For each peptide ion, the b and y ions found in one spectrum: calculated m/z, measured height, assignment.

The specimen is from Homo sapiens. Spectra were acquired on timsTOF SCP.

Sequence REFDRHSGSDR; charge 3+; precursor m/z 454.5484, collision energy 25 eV
mz 286.151 intens 67 = b2
mz 407.699 intens 53 = y7²⁺
mz 421.207 intens 56 = b6²⁺
mz 434.199 intens 66 = y4
mz 464.723 intens 6 = b7²⁺
mz 493.234 intens 100 = b8²⁺
mz 521.231 intens 50 = y5
mz 538.747 intens 86 = y9²⁺
mz 548.246 intens 60 = b4
mz 603.268 intens 81 = y10²⁺
mz 658.290 intens 39 = y6

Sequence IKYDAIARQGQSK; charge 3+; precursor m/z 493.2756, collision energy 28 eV
mz 234.145 intens 46 = y2
mz 405.250 intens 30 = b3
mz 479.775 intens 70 = y9²⁺
mz 537.289 intens 41 = y10²⁺
mz 547.283 intens 16 = y5
mz 618.820 intens 46 = y11²⁺
mz 682.868 intens 100 = y12²⁺
mz 703.385 intens 42 = y6
mz 774.422 intens 6 = y7
mz 887.506 intens 47 = y8
mz 1073.570 intens 27 = y10

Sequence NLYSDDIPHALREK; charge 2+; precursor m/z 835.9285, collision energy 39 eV
mz 391.198 intens 100 = b3
mz 432.257 intens 74 = y3
mz 478.230 intens 58 = b4
mz 593.257 intens 100 = b5
mz 616.378 intens 68 = y5
mz 708.284 intens 97 = b6
mz 753.437 intens 86 = y6
mz 821.368 intens 70 = b7
mz 850.489 intens 69 = y7
mz 963.573 intens 92 = y8
mz 1443.723 intens 47 = y12